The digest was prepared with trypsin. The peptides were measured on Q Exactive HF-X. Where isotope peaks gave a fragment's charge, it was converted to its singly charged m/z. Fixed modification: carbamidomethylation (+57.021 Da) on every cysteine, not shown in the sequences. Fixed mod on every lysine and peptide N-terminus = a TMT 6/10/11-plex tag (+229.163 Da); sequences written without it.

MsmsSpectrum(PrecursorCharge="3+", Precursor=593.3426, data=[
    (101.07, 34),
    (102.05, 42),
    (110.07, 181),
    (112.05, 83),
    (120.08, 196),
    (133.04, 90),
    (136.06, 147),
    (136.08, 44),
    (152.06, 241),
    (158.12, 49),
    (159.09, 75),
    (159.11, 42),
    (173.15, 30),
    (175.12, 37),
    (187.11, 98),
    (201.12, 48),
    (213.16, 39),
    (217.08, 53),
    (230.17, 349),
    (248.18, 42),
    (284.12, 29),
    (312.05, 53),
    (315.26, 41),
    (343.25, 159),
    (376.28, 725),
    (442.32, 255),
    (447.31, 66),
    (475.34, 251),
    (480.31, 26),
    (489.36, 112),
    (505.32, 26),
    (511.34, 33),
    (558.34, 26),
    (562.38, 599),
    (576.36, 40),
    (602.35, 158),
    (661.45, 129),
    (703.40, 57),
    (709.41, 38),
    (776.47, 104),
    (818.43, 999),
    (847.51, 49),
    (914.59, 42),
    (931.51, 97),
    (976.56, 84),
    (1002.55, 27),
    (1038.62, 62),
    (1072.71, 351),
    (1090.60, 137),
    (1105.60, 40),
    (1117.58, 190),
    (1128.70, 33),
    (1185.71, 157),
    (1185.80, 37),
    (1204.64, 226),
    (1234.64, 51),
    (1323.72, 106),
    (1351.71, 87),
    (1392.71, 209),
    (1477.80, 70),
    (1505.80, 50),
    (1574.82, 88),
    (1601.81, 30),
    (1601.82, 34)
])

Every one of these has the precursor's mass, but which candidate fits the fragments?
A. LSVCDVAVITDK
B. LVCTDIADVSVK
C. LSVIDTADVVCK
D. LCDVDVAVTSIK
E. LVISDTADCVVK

Choose B, LVCTDIADVSVK. Totals of matched b and y ions: 2 for A, 14 for B, 2 for C, 3 for D and 4 for E.

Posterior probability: 0.99
Marked peaks: 133.04 immonium C(cam), 159.11 int VS-CO, 187.11 int VS, 217.08 int TD, 230.17 tag ion, 315.26 a1, 343.25 b1, 376.28 y1, 442.32 b2, 475.34 y2, 562.38 y3, 602.35 b3, 661.45 y4, 703.40 b4, 776.47 y5, 818.43 b5, 847.51 y6, 931.51 b6, 1002.55 b7, 1117.58 b8